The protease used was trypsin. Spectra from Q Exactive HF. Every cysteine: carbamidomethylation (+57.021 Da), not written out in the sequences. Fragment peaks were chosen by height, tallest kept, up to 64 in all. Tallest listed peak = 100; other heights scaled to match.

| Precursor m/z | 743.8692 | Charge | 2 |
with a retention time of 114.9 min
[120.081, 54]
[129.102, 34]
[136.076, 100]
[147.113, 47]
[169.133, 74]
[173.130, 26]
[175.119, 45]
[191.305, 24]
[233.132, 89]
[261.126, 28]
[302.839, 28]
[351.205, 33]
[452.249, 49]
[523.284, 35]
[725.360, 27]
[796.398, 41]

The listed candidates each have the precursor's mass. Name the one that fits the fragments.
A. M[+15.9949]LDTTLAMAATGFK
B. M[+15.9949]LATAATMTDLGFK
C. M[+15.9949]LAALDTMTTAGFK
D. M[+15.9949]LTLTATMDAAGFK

Final answer: A, M[+15.9949]LDTTLAMAATGFK. The number of matched b and y ions is 7 for A, 3 for B, 4 for C and 3 for D.

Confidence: secure, 99%
Labelled peaks: imm(F) = 120.081, y1-H2O = 129.102, y1 = 147.113, a2 = 233.132, b2 = 261.126, y3 = 351.205, y4 = 452.249, y5 = 523.284, y7 = 725.360, y8 = 796.398